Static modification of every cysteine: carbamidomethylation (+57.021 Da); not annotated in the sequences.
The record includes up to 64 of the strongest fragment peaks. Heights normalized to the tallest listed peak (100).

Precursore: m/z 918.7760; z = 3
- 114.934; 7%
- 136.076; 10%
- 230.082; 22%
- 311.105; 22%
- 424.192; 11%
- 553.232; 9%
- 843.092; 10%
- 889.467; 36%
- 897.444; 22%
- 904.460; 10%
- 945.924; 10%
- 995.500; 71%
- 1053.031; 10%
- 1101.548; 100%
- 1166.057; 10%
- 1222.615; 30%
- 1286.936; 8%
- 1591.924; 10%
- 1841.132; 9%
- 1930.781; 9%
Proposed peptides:
* YM[Oxidation]LEPDPDKRPDIYQVSYFSFK 90%
Modifications: oxidation on M2
Theoretical neutral mass: 2753.3047 Da
Error: +0.5 ppm
Cleavages seen: 6 of 21
Observed mass: 2753.306 Da
Residues the ladder does not order: Y1-M2, P7-D8, K9-K22
Peak identities: immonium Y at 136.076, b2 at 311.105, b3 at 424.192, b4 at 553.232, y14++ at 889.467, parent-CH4SO+++ at 897.444, y16++ at 995.500, y17++ at 1053.031, y18++ at 1101.548, y19++ at 1166.057, y20++ at 1222.615

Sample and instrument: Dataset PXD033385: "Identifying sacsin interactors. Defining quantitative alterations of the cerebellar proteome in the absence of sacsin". The study's record names Homo sapiens and Mus musculus. Recorded for this sample: strain: C57BL/6; material: cerebellum; genotype: wild type; extract: whole tissue lysate (8 M urea); method: Orbitrap Exploris 480. Protease: trypsin. Fragmentation: HCD.